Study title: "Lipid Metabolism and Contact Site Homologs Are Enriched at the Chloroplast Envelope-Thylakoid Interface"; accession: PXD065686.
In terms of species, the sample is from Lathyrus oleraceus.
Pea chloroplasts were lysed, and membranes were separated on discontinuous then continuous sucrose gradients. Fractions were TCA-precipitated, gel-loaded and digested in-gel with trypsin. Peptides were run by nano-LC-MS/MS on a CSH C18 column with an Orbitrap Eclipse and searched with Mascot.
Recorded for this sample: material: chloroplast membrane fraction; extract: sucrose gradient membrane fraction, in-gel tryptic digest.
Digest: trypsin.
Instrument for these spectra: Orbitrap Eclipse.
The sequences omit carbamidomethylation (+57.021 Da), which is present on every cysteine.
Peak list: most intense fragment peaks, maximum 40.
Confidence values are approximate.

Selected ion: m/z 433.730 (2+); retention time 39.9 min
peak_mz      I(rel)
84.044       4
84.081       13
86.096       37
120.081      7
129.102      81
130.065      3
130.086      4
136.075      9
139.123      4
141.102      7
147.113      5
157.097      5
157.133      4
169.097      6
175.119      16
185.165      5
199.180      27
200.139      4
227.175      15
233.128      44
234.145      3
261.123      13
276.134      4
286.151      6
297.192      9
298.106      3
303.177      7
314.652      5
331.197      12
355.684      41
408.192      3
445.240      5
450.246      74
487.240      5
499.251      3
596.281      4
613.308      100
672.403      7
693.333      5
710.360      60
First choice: GVPYFQR (very strong, 99%)
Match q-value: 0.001 | Precursor neutral mass: 865.445 Da
Peak identities: 613.31 = y4, 129.10 = a2, 450.25 = y3, 710.36 = y5, 233.13 = int PY-CO, 355.68 = y5^2, 175.12 = y1, 261.12 = int PY, 136.08 = Imm-Y, 303.18 = y2, 120.08 = Imm-F, 286.15 = y2-NH3, 157.10 = b2, 693.33 = y5-NH3, 596.28 = y4-NH3, 276.13 = int FQ, 84.04 = Imm-Q-NH3, 408.19 = int PYF